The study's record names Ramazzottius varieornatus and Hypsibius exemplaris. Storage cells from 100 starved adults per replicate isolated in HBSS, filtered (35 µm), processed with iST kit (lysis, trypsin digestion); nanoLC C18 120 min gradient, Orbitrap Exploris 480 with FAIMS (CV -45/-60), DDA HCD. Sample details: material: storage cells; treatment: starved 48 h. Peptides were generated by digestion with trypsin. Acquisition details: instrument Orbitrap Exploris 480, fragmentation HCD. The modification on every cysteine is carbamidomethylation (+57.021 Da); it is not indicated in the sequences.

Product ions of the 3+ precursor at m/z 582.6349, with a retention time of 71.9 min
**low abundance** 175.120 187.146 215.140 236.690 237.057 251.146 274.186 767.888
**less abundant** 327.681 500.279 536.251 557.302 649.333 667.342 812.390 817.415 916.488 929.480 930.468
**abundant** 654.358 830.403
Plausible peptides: {"HSEVTLYVYPGPEVR": "confident"}
Modifications: none | Formula: C80H120N20O24 | Theoretical neutral mass: 1744.8784 Da | Share of listed intensity explained: 89% | Bond coverage: 8 of 14 | Protein match: Basement membrane-specific heparan sulfate proteoglycan core protein (RvY_08941-1, A0A1D1VGT7) | Location: 1188-1202 | Residues whose order the peaks leave open: H1-L6, P12-E13
Peak labels: 175.120 -> y1 | 215.140 -> int(TL) | 274.186 -> y2 | 327.681 -> y6^2 | 500.279 -> y4 | 536.251 -> b5-18 | 557.302 -> y5 | 649.333 -> b6-18 | 654.358 -> y6 | 667.342 -> b6 | 812.390 -> b7-18 | 817.415 -> y7 | 830.403 -> b7 | 916.488 -> y8 | 929.480 -> b8